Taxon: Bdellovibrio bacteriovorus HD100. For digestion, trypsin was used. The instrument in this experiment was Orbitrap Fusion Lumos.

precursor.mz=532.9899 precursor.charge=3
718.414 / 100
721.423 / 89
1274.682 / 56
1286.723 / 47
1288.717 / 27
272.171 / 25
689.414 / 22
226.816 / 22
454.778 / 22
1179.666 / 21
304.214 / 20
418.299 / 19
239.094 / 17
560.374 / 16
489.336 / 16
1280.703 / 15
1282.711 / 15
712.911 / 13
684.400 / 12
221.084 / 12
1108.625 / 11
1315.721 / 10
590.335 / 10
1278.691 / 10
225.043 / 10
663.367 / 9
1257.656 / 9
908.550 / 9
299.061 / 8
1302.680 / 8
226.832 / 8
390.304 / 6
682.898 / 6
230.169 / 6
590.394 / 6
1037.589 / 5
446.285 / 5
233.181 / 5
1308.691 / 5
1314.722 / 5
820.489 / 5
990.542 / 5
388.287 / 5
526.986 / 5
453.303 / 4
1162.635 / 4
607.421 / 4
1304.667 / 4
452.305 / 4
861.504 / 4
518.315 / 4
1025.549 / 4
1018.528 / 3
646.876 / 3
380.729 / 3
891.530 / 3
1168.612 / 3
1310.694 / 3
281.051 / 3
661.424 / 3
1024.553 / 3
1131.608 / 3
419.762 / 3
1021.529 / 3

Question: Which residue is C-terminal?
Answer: Arginine (R)

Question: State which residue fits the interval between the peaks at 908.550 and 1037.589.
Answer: The gap comes to 129.039. The residue that fits is glutamate (E), residue mass 129.043.

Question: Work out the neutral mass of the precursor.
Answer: 1595.948 Da, where the mass equals 3 times (m/z − 1.00728).

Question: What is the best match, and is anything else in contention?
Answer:
  [TMTpro]-LAAEATEK[TMTpro]R (0.99)

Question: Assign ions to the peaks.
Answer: 304.214 -> y2 2+, 390.304 -> a1, 418.299 -> b1, 454.778 -> y5 2+, 489.336 -> b2, 526.986 -> precursor-H2O 3+, 560.374 -> b3, 590.335 -> y8 2+, 590.394 -> y2-NH3, 607.421 -> y2, 661.424 -> a4, 689.414 -> b4, 820.489 -> y4-NH3, 861.504 -> b6, 891.530 -> y5-NH3, 908.550 -> y5, 990.542 -> b7, 1037.589 -> y6, 1108.625 -> y7, 1162.635 -> y8-NH3, 1179.666 -> y8

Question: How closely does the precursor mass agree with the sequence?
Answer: We calculate m/z 532.9903, so the error is -0.8 ppm.

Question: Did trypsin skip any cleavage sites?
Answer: 1, namely after K8.

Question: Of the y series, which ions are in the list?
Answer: y2, y5, y6, y7 and y8.